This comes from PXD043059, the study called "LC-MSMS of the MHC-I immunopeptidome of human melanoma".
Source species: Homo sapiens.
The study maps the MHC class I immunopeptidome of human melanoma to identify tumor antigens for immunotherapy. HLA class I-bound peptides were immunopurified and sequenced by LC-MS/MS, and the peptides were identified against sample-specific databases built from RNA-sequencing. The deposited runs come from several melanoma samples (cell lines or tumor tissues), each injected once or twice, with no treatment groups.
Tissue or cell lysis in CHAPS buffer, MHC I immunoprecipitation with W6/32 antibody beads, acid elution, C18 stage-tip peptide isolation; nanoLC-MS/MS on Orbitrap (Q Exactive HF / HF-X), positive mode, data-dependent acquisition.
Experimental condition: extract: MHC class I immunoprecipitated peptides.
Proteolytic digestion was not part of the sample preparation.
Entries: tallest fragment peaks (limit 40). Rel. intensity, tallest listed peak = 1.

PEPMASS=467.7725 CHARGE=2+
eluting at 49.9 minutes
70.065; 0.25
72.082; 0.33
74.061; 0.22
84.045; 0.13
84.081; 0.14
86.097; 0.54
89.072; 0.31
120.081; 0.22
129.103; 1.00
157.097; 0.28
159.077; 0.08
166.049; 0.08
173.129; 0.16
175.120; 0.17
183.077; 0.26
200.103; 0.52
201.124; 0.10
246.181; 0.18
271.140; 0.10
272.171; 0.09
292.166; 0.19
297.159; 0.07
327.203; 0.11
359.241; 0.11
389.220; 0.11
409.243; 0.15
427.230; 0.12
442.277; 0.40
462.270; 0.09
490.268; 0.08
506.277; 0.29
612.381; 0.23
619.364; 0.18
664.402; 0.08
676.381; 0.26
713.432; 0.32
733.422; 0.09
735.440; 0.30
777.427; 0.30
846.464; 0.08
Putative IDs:
1. AQAAALYKV (probable)
Precursor mass error: +2.2 ppm
Matched intensity: 33%
Bond coverage: 4 of 8
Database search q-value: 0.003
Neutral mass: 933.530 Da
Marked peaks:
| m/z | ion |
|---|---|
| 72.082 | immonium V |
| 84.045 | immonium Q-17 |
| 84.081 | immonium K-17 |
| 86.097 | immonium L/I |
| 183.077 | b2-17 |
| 200.103 | b2 |
| 246.181 | y2 |
| 271.140 | b3 |
| 327.203 | int(AAAL) |
| 409.243 | y3 |
| 664.402 | y6 |
| 735.440 | y7 |
| 846.464 | y8-17 |